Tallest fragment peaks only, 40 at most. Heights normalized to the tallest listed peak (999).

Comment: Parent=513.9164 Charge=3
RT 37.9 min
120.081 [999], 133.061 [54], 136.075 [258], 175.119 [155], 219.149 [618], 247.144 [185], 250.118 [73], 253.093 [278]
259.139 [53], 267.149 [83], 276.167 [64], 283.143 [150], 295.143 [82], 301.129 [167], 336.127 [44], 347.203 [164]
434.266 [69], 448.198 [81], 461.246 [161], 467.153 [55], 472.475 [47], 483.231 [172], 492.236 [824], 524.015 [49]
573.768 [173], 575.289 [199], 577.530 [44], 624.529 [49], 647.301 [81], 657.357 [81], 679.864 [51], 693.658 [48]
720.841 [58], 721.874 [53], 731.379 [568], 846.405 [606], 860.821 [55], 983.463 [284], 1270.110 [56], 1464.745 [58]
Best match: VFFYHDGVNNATR
P(correct): 99%
Also possible: none found
PTMs: none
Protein match: Sulfurtransferase TusD (THSYN_22535, A0A2K8UH71)
Residues: 37-49
Fragment matches: [(120.081, "imm(F)"), (136.075, "imm(Y)"), (175.119, "y(1)"), (219.149, "a(2)"), (247.144, "b(2)"), (253.093, "HD internal"), (259.139, "y(2)-NH3"), (267.149, "FF-CO internal"), (276.167, "y(2)"), (295.143, "FF internal"), (301.129, "YH internal"), (347.203, "y(3)"), (448.198, "FYH internal"), (461.246, "y(4)"), (483.231, "b(8)²⁺"), (492.236, "y(9)²⁺"), (573.768, "y(10)²⁺"), (575.289, "y(5)"), (647.301, "y(11)²⁺"), (720.841, "y(12)²⁺"), (731.379, "y(7)"), (846.405, "y(8)"), (983.463, "y(9)")]

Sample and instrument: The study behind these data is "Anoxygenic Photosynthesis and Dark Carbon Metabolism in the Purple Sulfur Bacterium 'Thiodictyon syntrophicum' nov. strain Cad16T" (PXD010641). Sample origin: Candidatus Thiodictyon syntrophicum str. Cad16. Purple sulfur bacterium str. Cad16T cultures were incubated in dialysis bags in the Lake Cadagno chemocline for three months. Samples were taken during day (light) and night (dark) to compare the proteome by label-free quantitative proteomics. Recorded for this sample: strain: Cad16T; genome: GCA_002813775.1; material: cells from in situ dialysis bag culture; medium: autotrophic Pfennig's medium II; setting: Lake Cadagno chemocline, in situ. The protein sample was treated with trypsin for digestion. Instrument and fragmentation method: Q Exactive, HCD.